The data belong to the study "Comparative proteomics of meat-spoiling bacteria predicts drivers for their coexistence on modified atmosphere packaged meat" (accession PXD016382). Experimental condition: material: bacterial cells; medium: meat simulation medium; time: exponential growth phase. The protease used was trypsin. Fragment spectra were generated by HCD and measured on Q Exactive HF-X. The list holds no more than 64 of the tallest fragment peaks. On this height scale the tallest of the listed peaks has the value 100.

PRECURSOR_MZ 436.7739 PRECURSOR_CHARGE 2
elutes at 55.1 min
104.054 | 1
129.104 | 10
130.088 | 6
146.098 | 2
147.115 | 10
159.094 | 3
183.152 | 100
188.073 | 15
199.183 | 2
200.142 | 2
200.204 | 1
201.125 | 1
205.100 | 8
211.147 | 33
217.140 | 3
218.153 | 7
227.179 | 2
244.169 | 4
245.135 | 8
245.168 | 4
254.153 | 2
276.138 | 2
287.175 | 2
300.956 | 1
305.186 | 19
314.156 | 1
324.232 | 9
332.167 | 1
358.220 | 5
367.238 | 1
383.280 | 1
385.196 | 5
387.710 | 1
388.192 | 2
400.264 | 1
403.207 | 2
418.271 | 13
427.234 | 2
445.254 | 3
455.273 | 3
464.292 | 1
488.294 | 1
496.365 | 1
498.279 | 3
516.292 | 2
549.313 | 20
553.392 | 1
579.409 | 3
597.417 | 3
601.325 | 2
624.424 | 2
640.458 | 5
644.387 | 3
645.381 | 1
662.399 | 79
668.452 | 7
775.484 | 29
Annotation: 147.115 y1, 218.153 y2, 305.186 y3, 418.271 y4, 549.313 y5, 662.399 y6, 775.484 y7, 211.147 b2, 324.232 b3, 455.273 b4, 129.104 y1-H2O, 130.088 y1-NH3, 200.142 y2-H2O, 201.125 y2-NH3, 287.175 y3-H2O, 400.264 y4-H2O, 644.387 y6-H2O, 183.152 a2, 199.183 int(IL-CO), 217.140 int(LM-CO), 227.179 int(IL), 245.135 int(LM), 314.156 int(MLS-H2O), 332.167 int(MLS), 358.220 int(ILM), 403.207 int(MLSA), 445.254 int(LMLS), 104.054 imm. M
Best hit: PILMLSAK
Confidence: 0.99
Mods: none | Molecular formula: C40H73N9O10S | Explained intensity: 81% | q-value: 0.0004 | Termini: one end was not made by the enzyme | Residues whose order the peaks leave open: none